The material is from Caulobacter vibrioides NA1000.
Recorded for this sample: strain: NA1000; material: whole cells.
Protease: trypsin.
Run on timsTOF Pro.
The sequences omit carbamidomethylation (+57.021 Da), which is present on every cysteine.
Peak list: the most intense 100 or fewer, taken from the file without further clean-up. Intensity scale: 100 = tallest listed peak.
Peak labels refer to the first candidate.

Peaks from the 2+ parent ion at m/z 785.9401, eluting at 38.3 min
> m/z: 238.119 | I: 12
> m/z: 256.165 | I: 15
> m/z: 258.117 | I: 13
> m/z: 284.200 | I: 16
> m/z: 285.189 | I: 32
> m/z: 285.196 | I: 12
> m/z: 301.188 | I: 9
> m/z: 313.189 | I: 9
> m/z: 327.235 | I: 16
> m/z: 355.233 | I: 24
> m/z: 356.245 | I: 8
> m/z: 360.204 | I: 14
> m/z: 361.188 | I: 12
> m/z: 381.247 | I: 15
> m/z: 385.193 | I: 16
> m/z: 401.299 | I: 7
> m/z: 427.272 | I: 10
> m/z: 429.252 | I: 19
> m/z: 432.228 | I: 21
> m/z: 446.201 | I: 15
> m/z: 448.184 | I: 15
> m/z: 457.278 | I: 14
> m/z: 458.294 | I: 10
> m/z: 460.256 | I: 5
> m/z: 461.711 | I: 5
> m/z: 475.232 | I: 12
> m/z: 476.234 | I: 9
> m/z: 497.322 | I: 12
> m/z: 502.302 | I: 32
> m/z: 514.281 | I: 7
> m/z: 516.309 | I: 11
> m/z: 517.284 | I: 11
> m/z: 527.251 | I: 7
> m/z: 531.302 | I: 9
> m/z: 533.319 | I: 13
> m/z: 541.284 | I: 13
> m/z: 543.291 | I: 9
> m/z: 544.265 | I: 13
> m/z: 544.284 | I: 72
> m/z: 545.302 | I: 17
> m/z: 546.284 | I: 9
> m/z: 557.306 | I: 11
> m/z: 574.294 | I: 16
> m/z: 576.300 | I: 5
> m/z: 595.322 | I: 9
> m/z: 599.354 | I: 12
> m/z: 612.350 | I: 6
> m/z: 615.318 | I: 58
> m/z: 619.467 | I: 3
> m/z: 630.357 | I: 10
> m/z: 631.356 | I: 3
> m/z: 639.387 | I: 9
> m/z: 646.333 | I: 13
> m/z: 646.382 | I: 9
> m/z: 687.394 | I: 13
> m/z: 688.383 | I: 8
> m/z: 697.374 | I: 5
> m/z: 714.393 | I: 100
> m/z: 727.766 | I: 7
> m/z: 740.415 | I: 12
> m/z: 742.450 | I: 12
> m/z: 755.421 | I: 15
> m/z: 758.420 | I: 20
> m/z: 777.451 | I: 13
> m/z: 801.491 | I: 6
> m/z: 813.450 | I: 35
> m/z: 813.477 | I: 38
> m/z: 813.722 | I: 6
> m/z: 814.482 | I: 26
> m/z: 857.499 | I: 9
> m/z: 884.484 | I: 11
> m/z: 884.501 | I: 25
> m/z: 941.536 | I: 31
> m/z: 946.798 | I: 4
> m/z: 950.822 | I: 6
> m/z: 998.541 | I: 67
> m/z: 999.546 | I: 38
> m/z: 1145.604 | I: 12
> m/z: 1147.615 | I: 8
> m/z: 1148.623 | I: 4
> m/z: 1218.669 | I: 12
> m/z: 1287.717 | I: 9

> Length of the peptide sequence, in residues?
The peptide has 17 residues.

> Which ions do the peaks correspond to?
360.204 (y3+), 544.284 (y5+), 615.318 (y6+), 714.393 (y7+), 813.450 (y8+), 884.501 (y9+), 941.536 (y10+), 998.541 (y11+), 1145.604 (y12+), 284.200 (b3+), 355.233 (b4+), 630.357 (b7+), 687.394 (b8+), 758.420 (b9+), 857.499 (b10+), 527.251 (y5-NH3+), 697.374 (y7-NH3+), 612.350 (b7-H2O+), 740.415 (b9-H2O+), 256.165 (int. LAA), 631.356 (b7+ isotope), 999.546 (y11+ isotope)

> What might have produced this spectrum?
AVLAAFGGAVVAPSANR
Est. probability: 99%

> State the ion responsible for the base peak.
m/z 714.393, ion y7+, the last 7 residues (VAPSANR), charge 1+.

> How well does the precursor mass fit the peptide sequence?
We calculate m/z 785.9386, so the error is +1.9 ppm.

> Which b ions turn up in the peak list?
b3, b4, b7, b8, b9 and b10.